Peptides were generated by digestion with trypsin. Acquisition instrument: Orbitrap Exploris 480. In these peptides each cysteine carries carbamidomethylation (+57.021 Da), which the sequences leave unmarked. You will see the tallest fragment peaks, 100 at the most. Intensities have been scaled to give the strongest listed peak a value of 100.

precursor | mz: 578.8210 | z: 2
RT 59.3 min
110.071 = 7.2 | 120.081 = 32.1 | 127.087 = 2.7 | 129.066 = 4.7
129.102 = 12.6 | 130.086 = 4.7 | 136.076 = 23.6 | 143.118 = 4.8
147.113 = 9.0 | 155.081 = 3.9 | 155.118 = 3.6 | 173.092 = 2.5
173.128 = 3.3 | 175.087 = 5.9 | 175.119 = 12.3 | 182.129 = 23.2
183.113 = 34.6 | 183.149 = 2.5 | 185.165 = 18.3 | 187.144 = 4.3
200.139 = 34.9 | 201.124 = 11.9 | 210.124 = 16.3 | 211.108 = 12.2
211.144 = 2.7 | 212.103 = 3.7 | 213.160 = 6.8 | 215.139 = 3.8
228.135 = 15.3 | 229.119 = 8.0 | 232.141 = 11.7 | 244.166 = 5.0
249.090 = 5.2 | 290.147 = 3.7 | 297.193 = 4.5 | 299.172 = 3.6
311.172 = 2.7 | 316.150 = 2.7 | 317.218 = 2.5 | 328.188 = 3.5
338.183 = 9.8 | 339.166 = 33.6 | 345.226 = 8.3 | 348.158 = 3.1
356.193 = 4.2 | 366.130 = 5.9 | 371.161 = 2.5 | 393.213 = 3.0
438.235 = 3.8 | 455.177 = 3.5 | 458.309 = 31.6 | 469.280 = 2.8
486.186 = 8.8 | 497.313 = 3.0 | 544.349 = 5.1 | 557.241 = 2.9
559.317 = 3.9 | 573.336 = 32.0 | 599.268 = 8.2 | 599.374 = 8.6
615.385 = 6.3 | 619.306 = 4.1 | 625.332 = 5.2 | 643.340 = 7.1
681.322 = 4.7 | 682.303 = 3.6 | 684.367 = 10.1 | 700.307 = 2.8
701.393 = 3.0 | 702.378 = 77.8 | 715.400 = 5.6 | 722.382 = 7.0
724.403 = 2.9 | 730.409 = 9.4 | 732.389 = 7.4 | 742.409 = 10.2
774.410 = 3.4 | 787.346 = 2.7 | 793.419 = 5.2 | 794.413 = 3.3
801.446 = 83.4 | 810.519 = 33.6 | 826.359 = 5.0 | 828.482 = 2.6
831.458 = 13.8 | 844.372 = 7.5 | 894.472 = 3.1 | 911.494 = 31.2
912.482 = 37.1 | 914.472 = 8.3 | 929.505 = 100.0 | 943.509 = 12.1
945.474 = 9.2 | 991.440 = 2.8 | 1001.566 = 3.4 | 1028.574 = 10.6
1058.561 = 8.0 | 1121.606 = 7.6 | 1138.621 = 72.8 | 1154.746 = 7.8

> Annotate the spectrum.
y1 +R at 175.12, y2 +G at 232.14, y3 +L at 345.23, y4 +L at 458.31, y5 +D at 573.34, y6 +E at 702.38, y7 +V at 801.45, y8 +Q at 929.51, y9 +V at 1028.57, b2 +QV at 228.14, b3 +Q at 356.19, y6-H2O at 684.37, y8-H2O at 911.49, y8-NH3 at 912.48, b2-H2O at 210.12, b2-NH3 at 211.11, b3-H2O at 338.18, b3-NH3 at 339.17, b4-NH3 at 438.24, b6-H2O at 681.32, b6-NH3 at 682.30, a2 at 200.14, int(VE-CO) at 201.12, int(VE) at 229.12

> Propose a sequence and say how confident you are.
{"QVQVEDLLGR": 0.99}

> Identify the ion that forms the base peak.
What appears at m/z 929.505 is y8, namely the last 8 residues (QVEDLLGR), charge 1+.

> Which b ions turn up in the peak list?
b2 and b3.